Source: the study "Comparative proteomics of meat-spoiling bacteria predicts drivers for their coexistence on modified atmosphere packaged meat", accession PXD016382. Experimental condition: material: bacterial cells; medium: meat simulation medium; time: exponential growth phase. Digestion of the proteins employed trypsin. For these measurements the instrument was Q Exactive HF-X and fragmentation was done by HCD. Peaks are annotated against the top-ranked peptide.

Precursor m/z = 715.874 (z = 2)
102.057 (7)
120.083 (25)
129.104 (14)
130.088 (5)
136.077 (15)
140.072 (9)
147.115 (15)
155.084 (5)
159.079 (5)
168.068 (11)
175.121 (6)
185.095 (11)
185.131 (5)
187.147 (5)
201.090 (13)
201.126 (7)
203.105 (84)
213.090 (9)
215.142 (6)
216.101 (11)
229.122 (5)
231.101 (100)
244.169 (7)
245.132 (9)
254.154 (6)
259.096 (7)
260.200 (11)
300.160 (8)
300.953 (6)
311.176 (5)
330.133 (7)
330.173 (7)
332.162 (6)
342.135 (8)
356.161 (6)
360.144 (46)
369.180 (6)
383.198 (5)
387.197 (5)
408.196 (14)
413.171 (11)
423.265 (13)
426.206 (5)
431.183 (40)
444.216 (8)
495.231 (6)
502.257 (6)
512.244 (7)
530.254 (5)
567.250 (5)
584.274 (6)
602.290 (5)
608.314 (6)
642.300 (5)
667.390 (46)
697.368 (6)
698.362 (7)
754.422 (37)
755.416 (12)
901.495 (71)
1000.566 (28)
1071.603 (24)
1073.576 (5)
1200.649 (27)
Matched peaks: 147.12 [y1 +K]; 260.20 [y2 +L]; 423.27 [y3 +Y]; 667.39 [y5 +PF]; 754.42 [y6 +S]; 901.50 [y7 +F]; 1000.57 [y8 +V]; 1071.60 [y9 +A]; 1200.65 [y10 +E]; 231.10 [b2 +TE]; 360.14 [b3 +E]; 431.18 [b4 +A]; 530.25 [b5 +V]; 129.10 [y1-H2O]; 130.09 [y1-NH3]; 213.09 [b2-H2O]; 342.14 [b3-H2O]; 413.17 [b4-H2O]; 512.24 [b5-H2O]; 203.11 [a2]; 502.26 [a5]; 185.10 [SP internal]; 201.09 [EA internal]; 245.13 [PF internal]; 259.10 [EE internal]; 300.16 [EAV internal]; 330.13 [EEA internal]; 332.16 [FSP internal]; 408.20 [PFY internal]; 495.23 [SPFY internal]; 102.06 [imm. E]; 120.08 [imm. F]; 136.08 [imm. Y]
Suggested sequence: TEEAVFSPFYLK (99%)
Elemental formula: C69H99N13O20 | Matched intensity: 79%